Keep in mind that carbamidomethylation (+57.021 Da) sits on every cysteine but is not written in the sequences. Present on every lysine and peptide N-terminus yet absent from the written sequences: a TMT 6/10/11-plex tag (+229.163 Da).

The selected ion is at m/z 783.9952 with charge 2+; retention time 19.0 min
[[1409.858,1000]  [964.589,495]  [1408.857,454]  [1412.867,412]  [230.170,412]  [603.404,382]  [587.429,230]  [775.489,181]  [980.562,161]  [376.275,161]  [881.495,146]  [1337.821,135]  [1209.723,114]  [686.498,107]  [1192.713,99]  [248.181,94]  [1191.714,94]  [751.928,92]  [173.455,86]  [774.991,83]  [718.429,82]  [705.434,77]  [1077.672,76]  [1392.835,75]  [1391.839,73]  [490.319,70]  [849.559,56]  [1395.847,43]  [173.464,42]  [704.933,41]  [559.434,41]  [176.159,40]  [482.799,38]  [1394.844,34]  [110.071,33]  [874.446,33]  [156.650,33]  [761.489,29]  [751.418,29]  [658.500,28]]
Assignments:
* 376.275 = y1+ +K
* 490.319 = y2+ +N
* 603.404 = y3+ +L
* 718.429 = y4+ +D
* 881.495 = y5+ +Y
* 980.562 = y6+ +V
* 587.429 = b1+ +K
* 686.498 = b2+ +V
* 849.559 = b3+ +Y
* 964.589 = b4+ +D
* 482.799 = b4++
* 1077.672 = b5+ +L
* 1191.714 = b6+ +N
* 559.434 = a1+
* 658.500 = a2+
* 774.991 = parent-H2O++
* 775.489 = parent-NH3++
* 230.170 = cleaved tag
* 1192.713 = b6+ isotope
Ranked matches:
  KVYDLNK (very high)
Mods: only the fixed ones
Formula: C64[13C]12H126N13[15N]3O18
Mass error: +0.6 ppm
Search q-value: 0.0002
Species: Homo sapiens
Precursor neutral mass: 1565.976 Da

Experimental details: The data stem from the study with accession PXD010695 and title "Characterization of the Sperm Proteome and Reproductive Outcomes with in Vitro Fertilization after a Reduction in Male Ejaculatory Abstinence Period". The sample under study is from Homo sapiens. Conditions of this sample: material: sperm from semen; clinical group: normal. The proteins had been digested by trypsin. Recorded with HCD fragmentation (instrument: Orbitrap Fusion).